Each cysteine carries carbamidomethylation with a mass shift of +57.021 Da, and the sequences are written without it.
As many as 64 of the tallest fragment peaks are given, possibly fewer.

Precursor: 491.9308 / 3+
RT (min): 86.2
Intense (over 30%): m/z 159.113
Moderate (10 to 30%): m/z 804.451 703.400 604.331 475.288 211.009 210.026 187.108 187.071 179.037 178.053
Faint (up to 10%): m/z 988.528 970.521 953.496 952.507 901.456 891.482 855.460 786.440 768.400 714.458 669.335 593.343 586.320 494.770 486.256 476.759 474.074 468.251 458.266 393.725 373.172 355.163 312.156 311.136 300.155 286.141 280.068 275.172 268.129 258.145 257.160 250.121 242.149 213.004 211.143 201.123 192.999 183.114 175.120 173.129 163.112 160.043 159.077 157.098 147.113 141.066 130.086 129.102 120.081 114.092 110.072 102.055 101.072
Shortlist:
* SVGELPSTVESLQK	99%
Modified residues: none | Elemental formula: C63H108N16O24 | Calculated mass: 1472.7722 Da | Bond coverage: 10 of 13 | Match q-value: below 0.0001 | From protein: Cytoskeleton-associated protein 4 (CKAP4, Q07065) | Protein positions: 492-505 | Neutral mass: 1472.771 Da | Residues the ladder does not order: S1-V2, G3-E4, S11-L12
Matched peaks: [(101.072, "imm Q"), (102.055, "imm E"), (129.102, "y1-H2O"), (130.086, "y1-NH3"), (147.113, "y1"), (157.098, "internal VG"), (159.077, "internal GE-CO"), (159.113, "a2"), (173.129, "internal TV-CO"), (183.114, "internal TV-H2O"), (187.071, "internal GE"), (187.108, "b2"), (201.123, "internal TV"), (211.143, "internal LP"), (242.149, "internal LQ"), (257.160, "y2-H2O"), (258.145, "y2-NH3"), (268.129, "internal VGE-H2O"), (275.172, "y2"), (286.141, "internal VGE"), (300.155, "internal GEL"), (355.163, "b4-H2O"), (373.172, "b4"), (393.725, "y7-H2O^2+"), (458.266, "y4-NH3"), (468.251, "b5-H2O"), (475.288, "y4"), (486.256, "b5"), (494.770, "y9^2+"), (586.320, "y5-H2O"), (604.331, "y5"), (703.400, "y6"), (786.440, "y7-H2O"), (804.451, "y7"), (891.482, "y8"), (970.521, "y9-H2O"), (988.528, "y9")]

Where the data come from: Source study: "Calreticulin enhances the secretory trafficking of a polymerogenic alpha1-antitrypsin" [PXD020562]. The sample comes from Homo sapiens. Experimental condition: strain: Huh7.5; material: hepatoma cells; treatment: transfected with eYFP-ATZ; extract: GFP-Trap pull-down of eYFP-ATZ. Protease: trypsin. Fragmentation | HCD.